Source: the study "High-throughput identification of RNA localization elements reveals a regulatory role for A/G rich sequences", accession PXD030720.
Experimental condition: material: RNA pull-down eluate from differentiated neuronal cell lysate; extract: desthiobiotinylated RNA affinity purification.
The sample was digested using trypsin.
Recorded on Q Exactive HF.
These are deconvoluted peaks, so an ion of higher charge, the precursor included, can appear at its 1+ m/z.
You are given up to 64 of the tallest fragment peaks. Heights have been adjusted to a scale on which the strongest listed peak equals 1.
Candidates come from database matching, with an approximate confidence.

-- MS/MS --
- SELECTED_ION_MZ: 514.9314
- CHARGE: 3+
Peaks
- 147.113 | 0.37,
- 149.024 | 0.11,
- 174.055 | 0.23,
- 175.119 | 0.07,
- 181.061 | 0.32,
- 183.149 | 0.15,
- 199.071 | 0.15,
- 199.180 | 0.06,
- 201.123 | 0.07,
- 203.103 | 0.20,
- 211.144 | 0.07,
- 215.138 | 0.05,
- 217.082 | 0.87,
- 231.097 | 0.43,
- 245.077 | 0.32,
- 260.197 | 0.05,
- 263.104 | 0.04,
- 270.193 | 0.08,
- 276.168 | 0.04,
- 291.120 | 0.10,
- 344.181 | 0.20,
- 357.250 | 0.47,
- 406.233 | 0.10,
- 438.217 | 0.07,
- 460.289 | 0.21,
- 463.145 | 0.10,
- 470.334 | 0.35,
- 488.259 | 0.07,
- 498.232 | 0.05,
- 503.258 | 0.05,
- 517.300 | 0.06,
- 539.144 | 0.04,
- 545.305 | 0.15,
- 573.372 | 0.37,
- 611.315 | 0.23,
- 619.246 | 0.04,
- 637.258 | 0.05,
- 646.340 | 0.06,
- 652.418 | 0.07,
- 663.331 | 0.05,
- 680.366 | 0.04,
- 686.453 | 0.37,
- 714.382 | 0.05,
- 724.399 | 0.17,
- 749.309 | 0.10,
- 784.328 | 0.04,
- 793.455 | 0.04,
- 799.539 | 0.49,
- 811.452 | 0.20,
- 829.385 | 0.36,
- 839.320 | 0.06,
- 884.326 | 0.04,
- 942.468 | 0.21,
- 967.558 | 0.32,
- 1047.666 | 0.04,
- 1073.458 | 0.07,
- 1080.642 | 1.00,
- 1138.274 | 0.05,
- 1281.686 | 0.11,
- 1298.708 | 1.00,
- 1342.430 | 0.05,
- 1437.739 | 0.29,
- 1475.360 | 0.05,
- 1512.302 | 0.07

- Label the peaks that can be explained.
  147.11,y(1) +K
260.20,y(2) +I
357.25,y(3) +P
470.33,y(4) +L
811.45,y(7) +PED
406.23,y(7)^2
967.56,y(8) +R
1080.64,y(9) +L
1298.71,y(10) +W[+31.9898]
714.38,y(11)^2 +E
245.08,b(2) +DE
463.15,b(3) +W[+31.9898]
829.39,b(6) +LRP
1073.46,b(8) +ED
1281.69,y(10)-NH3
217.08,a(2)
183.15,LP-CO internal
211.14,LP internal
270.19,LR internal
488.26,W[+31.9898]LR internal
498.23,RPED internal

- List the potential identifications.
  DEW[+31.9898]LRPEDLPIK (confidence 0.90)

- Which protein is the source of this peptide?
  Serine--tRNA ligase, cytoplasmic (Sars1, P26638), residues 282 to 293.